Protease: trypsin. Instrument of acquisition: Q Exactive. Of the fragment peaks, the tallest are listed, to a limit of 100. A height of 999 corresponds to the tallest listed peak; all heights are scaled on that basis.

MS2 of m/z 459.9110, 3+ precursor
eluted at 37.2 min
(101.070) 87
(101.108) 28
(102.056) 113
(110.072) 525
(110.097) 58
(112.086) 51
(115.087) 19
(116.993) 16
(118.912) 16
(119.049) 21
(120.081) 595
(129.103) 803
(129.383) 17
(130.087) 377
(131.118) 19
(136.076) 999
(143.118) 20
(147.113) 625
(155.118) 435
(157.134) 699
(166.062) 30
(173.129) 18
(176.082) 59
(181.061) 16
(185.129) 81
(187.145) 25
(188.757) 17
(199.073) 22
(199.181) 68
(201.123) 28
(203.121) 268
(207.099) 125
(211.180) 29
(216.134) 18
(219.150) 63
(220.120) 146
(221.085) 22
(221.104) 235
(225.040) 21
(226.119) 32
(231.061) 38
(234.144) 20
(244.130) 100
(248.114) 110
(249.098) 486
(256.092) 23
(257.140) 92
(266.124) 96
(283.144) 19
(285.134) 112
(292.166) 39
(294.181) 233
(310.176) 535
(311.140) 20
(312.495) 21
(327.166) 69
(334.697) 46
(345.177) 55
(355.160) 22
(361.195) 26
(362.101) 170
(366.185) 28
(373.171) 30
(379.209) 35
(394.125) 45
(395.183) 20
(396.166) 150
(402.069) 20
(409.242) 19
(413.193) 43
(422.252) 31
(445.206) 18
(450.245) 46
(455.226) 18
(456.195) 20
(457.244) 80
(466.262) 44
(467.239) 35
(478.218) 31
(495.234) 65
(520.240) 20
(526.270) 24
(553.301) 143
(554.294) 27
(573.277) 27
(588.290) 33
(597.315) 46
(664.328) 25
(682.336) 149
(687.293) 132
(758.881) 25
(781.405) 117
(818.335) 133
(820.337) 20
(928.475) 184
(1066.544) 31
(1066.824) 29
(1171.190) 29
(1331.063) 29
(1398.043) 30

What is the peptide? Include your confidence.
ALQHFVESGVYK (high, 99%)

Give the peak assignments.
- 136.08: imm Y
- 129.10: y1-H2O
- 157.13: a2
- 147.11: y1
- 120.08: imm F
- 310.18: y2
- 110.07: imm H
- 130.09: y1-NH3
- 928.48: y8
- 682.34: y6
- 553.30: y5
- 781.41: y7
- 102.06: imm E
- 285.13: internal-HF
- 244.13: internal-SGV
- 266.12: internal-QH
- 257.14: internal-HF-CO
- 101.07: imm Q
- 185.13: b2
- 597.32: b5
- 450.25: b4
- 466.26: y4
- 413.19: internal-QHF
- 292.17: y2-H2O
- 379.21: internal-LQH
- 588.29: y10-H2O^2
- 226.12: internal-SGV-H2O
- 422.25: a4
- 373.17: internal-VESG
- 101.11: imm K
- 664.33: y6-H2O
- 526.27: b10-NH3^2
- 409.24: y3

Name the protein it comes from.
TPM domain-containing protein (HMPREF9195_01830, A0AA87TEE7, Treponema medium), residues 130 to 141 (shared; other genes: 1).

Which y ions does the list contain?
y1, y2, y3, y4, y5, y6, y7 and y8.